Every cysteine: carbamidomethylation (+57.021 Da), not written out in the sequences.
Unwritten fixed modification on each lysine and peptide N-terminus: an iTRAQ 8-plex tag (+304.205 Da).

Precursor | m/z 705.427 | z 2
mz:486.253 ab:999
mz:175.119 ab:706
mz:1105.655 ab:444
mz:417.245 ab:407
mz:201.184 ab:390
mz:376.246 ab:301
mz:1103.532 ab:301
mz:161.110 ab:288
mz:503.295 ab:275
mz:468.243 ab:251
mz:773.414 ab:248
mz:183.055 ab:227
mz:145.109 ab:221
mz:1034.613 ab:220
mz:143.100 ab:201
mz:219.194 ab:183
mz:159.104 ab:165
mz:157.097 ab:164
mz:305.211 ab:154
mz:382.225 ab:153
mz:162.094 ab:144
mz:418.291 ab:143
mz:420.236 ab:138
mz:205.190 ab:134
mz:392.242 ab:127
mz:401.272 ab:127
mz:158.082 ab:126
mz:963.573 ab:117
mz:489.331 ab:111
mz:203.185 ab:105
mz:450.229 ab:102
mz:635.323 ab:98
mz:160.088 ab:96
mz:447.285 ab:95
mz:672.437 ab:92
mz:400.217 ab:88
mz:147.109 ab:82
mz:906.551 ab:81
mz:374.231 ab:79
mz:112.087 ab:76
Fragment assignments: y1 +R (175.119) | y6 (672.437) | y8 +PH (906.551) | y9 +G (963.573) | y10 +A (1034.613) | b1 +A (376.246) | b2 +A (447.285) | b6++ (420.236) | imm. R-NH3 (112.087) | cleaved tag (305.211)
Candidate sequences:
- AAGPHTLVALR	confident, 99%
Mods: only the fixed ones | Molecular formula: C56[13C]7H108N19[15N]O16 | Explained intensity: 23% | Cleavages seen: 6 of 10 | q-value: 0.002 | Protein's organism: Phaeodactylum tricornutum | Measured neutral mass: 1408.839 Da | Order taken from the database: P4-H5, L7-L10

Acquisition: organism=Phaeodactylum tricornutum. Sample conditions: material: cells. The sample was digested using trypsin. Analysis was carried out on LTQ Orbitrap Velos.